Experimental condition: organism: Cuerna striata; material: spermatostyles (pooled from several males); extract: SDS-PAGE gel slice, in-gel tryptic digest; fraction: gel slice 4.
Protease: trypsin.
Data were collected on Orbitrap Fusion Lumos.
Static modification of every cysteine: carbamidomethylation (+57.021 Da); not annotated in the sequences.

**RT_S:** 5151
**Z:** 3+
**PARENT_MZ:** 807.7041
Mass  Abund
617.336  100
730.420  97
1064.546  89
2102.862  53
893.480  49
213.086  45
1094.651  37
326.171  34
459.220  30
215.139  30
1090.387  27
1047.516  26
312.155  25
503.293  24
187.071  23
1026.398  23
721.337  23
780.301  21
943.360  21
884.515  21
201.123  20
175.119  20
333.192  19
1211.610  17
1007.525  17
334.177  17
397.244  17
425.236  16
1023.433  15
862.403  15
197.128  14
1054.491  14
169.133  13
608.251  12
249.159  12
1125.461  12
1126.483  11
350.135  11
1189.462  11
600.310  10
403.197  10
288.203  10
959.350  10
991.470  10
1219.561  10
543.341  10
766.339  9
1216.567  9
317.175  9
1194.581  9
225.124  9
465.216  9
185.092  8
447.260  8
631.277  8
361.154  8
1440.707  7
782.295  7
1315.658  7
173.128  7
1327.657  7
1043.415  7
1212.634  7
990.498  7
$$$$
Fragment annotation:
ion	m/z
y1 +R	175.12
y2 +I	288.20
y4 +SQ	503.29
y5 +N	617.34
y6 +I	730.42
y7 +Y	893.48
y8 +N	1007.53
y9 +G	1064.55
y10 +F	1211.61
y5-NH3	600.31
y8-NH3	990.50
y9-NH3	1047.52
y10-NH3	1194.58
b2-H2O	225.12
b6-H2O	631.28
a2	215.14
int. GE	187.07
int. GEY	350.14
Best hit: EIGEYGSGSTNDFGNYINSQIR, 90%
Monoisotopic mass: 2420.0880 Da | Mass error: +1.0 ppm | Bond coverage: 9 of 21 | Neutral mass: 2420.090 Da | Order not fixed by the main ion series: E1-D12, S19-Q20